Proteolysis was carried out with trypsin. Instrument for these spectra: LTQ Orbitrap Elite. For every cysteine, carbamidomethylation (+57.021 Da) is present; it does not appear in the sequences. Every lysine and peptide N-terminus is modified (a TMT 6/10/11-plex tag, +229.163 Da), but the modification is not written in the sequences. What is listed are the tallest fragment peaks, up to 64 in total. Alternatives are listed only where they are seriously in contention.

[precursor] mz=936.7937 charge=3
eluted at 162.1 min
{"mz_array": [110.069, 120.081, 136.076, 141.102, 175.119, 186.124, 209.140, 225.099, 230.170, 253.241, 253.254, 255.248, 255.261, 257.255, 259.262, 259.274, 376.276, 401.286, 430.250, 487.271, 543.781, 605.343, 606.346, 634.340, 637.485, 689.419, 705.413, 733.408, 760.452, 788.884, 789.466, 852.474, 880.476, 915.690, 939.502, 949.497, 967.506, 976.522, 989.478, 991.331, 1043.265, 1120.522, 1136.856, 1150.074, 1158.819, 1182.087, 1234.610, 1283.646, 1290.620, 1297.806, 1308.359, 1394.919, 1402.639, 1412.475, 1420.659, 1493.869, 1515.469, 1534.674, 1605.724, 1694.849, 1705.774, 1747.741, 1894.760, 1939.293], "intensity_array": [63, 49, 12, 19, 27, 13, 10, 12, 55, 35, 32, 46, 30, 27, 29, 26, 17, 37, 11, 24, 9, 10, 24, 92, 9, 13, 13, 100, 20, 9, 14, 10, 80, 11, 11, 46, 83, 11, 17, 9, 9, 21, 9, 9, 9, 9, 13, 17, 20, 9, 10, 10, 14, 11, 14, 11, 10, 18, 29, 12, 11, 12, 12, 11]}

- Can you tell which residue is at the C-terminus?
  Arginine, written R.

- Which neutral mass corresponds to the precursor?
  Evaluating 3 × (m/z − 1.00728) gives 2807.359 Da.

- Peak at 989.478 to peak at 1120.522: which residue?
  The distance between the peaks is 131.044, which fits the residue mass of methionine (M), 131.040.

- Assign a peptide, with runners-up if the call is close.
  {"AEGFVFSHVADEGIMNACAGDLLR": "99%"}

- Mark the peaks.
    110.069 imm. H
  120.081 imm. F
  175.119 y1
  225.099 internal-SH
  230.170 cleaved tag
  401.286 y3
  430.250 b2
  487.271 b3
  543.781 b8-H2O 2+
  606.346 a4
  634.340 b4
  705.413 a5
  733.408 b5
  880.476 b6
  949.497 b7-H2O
  967.506 b7
  989.478 y9
  1120.522 y10
  1290.620 y12
  1402.639 y13-NH3
  1605.724 y15

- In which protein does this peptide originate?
  BtpA domain containing protein (MGAL_10B046359, A0A8B6CQ73), residues 122 to 145.

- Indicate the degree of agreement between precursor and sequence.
  Calculation gives m/z 936.7931, hence an error of +0.7 ppm.

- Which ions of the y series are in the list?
  y1, y3, y9, y10, y12 and y15.